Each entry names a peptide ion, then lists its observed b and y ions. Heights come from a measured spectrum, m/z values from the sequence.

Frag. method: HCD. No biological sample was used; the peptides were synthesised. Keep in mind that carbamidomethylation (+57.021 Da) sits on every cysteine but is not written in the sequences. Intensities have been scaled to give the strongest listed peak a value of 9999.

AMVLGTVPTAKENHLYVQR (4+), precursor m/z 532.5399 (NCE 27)
175.12[300] = y1
203.08[3000] = b2
302.15[1800] = b3
402.25[200] = y3
415.24[200] = b4
465.25[200] = y7++
485.93[2500] = y12+++
518.95[500] = y13+++
565.31[800] = y4
571.64[3000] = y15+++
593.82[300] = y9++
609.34[2400] = y16+++
629.34[400] = y10++
642.36[1000] = y17+++
678.39[500] = y5
679.86[400] = y11++
728.39[9999] = y12++
777.92[700] = y13++
856.96[2600] = y15++
913.50[400] = y16++
1058.54[200] = y8

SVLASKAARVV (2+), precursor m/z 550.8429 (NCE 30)
118.09[700] = y1
187.11[4299] = b2
300.19[4099] = b3
365.73[700] = y7++
371.23[1100] = b4
373.26[300] = y3
401.25[2800] = y8++
442.77[1300] = b9++
444.29[1400] = y4
457.79[9999] = y9++
492.30[1300] = b10++
507.33[400] = y10++
515.33[3899] = y5
643.42[1899] = y6
730.46[5497] = y7
801.49[4899] = y8
914.58[2800] = y9

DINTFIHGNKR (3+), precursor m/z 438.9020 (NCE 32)
175.12[2500] = y1
229.12[1500] = b2
303.21[300] = y2
306.17[5097] = y5++
343.16[100] = b3
362.71[1899] = y6++
417.26[500] = y3
436.25[2400] = y7++
474.28[6401] = y4
486.77[2400] = y8++
543.79[4399] = y9++
611.34[9999] = y5
724.42[3999] = y6
871.49[1999] = y7
972.54[100] = y8

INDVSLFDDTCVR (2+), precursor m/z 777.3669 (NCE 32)
175.12[800] = y1
228.13[1800] = b2
274.19[300] = y2
343.16[6699] = b3
434.22[300] = y3
442.23[400] = b4
529.26[200] = b5
535.27[2300] = y4
650.29[1999] = y5
765.32[2800] = y6
912.39[6098] = y7
1025.47[3501] = y8
1112.50[9999] = y9
1211.57[1600] = y10
1326.60[2500] = y11
1440.64[700] = y12